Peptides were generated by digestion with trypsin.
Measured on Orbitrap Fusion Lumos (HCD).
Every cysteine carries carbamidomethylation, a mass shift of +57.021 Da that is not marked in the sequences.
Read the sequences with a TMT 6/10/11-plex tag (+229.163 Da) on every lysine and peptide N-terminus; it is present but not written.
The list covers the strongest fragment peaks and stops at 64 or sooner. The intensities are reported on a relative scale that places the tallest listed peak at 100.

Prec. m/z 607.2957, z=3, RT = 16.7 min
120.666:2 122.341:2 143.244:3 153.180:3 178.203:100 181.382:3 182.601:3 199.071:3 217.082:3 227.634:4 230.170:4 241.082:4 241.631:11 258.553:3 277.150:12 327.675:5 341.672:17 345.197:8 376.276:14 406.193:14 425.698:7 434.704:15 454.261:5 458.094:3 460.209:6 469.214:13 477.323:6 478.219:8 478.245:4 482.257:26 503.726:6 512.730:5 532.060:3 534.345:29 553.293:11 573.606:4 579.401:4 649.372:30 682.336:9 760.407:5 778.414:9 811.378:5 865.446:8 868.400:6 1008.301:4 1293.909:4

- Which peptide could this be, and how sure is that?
  DHAEEGSSEDGTK
ID confidence: 99%

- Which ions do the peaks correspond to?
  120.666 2 ?
122.341 2 ?
143.244 3 ?
153.180 3 ?
178.203 100 ?
181.382 3 ?
182.601 3 ?
199.071 3 int(SE-H2O)
217.082 3 int(SE)
227.634 4 ?
230.170 4 intact tag
241.082 4 ?
241.631 11 b2 2+
258.553 3 ?
277.150 12 b3 2+
327.675 5 ?
341.672 17 b4 2+
345.197 8 b1
376.276 14 y1
406.193 14 b5 2+
425.698 7 b6-H2O 2+
434.704 15 b6 2+
454.261 5 a2
458.094 3 ?
460.209 6 ?
469.214 13 b7-H2O 2+
477.323 6 y2
478.219 8 b7 2+
478.245 4 ?
482.257 26 b2
503.726 6 ?
512.730 5 b8-H2O 2+
532.060 3 ?
534.345 29 y3
553.293 11 b3
573.606 4 ?
579.401 4 ?
649.372 30 y4
682.336 9 b4
760.407 5 y5-H2O
778.414 9 y5
811.378 5 b5
865.446 8 y6
868.400 6 b6
1008.301 4 ?
1293.909 4 ?

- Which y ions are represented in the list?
  y1, y2, y3, y4, y5 and y6.